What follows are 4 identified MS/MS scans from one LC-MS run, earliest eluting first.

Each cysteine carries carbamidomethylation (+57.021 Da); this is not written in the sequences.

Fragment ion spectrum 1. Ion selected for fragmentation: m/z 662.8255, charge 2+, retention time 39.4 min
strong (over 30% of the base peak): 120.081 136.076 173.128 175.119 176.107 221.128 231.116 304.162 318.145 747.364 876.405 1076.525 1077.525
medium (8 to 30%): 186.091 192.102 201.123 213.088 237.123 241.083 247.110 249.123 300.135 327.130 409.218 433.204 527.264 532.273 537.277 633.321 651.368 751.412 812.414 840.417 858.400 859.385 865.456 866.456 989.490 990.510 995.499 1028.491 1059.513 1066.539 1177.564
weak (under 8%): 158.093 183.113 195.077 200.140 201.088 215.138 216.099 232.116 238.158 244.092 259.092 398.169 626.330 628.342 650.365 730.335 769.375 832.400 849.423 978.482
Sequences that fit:
1. FTSLENTVEER | 0.99
Error: +4.4 ppm
Explained intensity: 60%
Precursor neutral mass: 1323.636 Da
Residues whose order the peaks leave open: none
Assignments: 120.081: imm(F), 158.093: y1-NH3, 173.128: int. SL-CO, 175.119: y1, 183.113: int. SL-H2O, 201.123: int. SL, 216.099: int. NT, 221.128: a2, 241.083: int. EE-H2O, 244.092: int. EN, 249.123: b2, 259.092: int. EE, 304.162: y2, 318.145: b3-H2O, 433.204: y3, 532.273: y4, 633.321: y5, 730.335: y6-NH3, 747.364: y6, 858.400: y7-H2O, 859.385: y7-NH3, 876.405: y7, 989.490: y8, 1076.525: y9, 1077.525: y9 iso1, 1177.564: y10

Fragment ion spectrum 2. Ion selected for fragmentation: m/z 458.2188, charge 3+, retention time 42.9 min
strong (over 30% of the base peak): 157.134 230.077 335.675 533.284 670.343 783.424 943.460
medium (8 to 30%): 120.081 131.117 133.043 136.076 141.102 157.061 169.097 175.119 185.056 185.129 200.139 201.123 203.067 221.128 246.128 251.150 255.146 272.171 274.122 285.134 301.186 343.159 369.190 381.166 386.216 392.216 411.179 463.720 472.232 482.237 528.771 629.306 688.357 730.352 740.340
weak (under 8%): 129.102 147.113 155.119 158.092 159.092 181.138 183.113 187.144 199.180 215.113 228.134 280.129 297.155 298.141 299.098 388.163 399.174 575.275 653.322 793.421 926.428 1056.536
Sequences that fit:
1. SN[+0.9840]NLCLHFNPR | 0.90
2. SNN[+0.9840]LCLHFNPR | 0.05
Error: -0.6 ppm
Explained intensity: 70%
Precursor neutral mass: 1371.635 Da
Residues whose order the peaks leave open: S1-N2
Assignments under the best match: 120.081: imm(F), 133.043: imm(C(cam)), 158.092: y1-NH3, 175.119: y1, 185.056: b2-H2O, 200.139: int. NL-CO, 203.067: b2, 228.134: int. NL, 230.077: int. N[+0.9840]N, 246.128: int. LC-CO, 251.150: int. LH, 255.146: y2-NH3, 272.171: y2, 274.122: int. LC, 285.134: int. HF, 299.098: b3-H2O, 335.675: y5^2, 343.159: int. N[+0.9840]NL, 369.190: y3-NH3, 386.216: y3, 388.163: int. NLC, 392.216: y6^2, 411.179: int. CLH, 463.720: y7-NH3^2, 472.232: y7^2, 528.771: y8^2, 533.284: y4, 653.322: y5-NH3, 670.343: y5, 783.424: y6, 926.428: y7-NH3, 943.460: y7, 1056.536: y8

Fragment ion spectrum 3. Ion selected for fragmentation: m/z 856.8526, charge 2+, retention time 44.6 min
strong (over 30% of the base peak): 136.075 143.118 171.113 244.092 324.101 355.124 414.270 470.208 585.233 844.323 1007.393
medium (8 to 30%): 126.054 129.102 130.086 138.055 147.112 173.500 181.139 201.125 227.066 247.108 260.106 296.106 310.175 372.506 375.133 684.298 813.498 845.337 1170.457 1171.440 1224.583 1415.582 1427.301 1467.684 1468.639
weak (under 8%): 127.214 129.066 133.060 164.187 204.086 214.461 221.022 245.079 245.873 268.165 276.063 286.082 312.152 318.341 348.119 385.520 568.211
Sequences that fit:
1. AVEDQYYCVDCYK | 0.99
Error: +2.8 ppm
Explained intensity: 60%
Precursor neutral mass: 1711.691 Da
Residues whose order the peaks leave open: A1-V2, E3-Q5
Assignments: 129.102: y1-H2O, 130.086: y1-NH3, 136.075: imm(Y), 143.118: a2, 147.112: y1, 171.113: b2, 244.092: int. DQ, 260.106: int. CV, 276.063: int. DC, 296.106: int. YC-CO, 310.175: y2, 324.101: int. YC, 375.133: int. CVD, 470.208: y3, 568.211: y4-NH3, 585.233: y4, 684.298: y5, 844.323: y6, 1007.393: y7, 1170.457: y8

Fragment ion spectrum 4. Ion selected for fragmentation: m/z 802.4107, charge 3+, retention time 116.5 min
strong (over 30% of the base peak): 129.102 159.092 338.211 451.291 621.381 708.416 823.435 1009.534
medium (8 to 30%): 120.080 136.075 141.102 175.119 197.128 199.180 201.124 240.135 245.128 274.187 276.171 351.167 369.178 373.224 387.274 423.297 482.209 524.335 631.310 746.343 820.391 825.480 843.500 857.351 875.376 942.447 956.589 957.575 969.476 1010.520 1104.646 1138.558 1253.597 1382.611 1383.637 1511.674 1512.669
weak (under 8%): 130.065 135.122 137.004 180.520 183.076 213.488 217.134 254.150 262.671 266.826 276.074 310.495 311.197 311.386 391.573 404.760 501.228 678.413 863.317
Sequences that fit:
1. [-17.0265]-QLLIAPFKEEDEWDSPHIVR | 0.99
Error: +1.6 ppm
Explained intensity: 63%
Precursor neutral mass: 2404.210 Da
Residues whose order the peaks leave open: Q1-L3, P6-F7
Assignments: 120.080: imm(F), 159.092: imm(W), 175.119: y1, 197.128: a2, 217.134: int. PF-CO, 245.128: int. PF, 262.671: y4^2, 274.187: y2, 276.171: int. FK, 311.197: y5^2, 338.211: b3, 373.224: int. PFK, 387.274: y3, 423.297: a4, 451.291: b4, 524.335: y4, 621.381: y5, 631.310: int. PFKEE, 708.416: y6, 820.391: y13^2, 823.435: y7, 942.447: y15^2, 1009.534: y8, 1138.558: y9, 1253.597: y10, 1382.611: y11, 1511.674: y12, 1512.669: y12 iso1

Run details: Sample species: Homo sapiens. Experimental condition: strain: HCA2-hTert; material: primary fibroblasts; genotype: ATG5 knockout; treatment: heavy SILAC labeling (13C6 Arg, 13C6 Lys); time: 4 days of labeling; medium: SILAC MEM with 15% dialyzed FBS; setting: confluent quiescent culture. MS2 fragmentation method: HCD.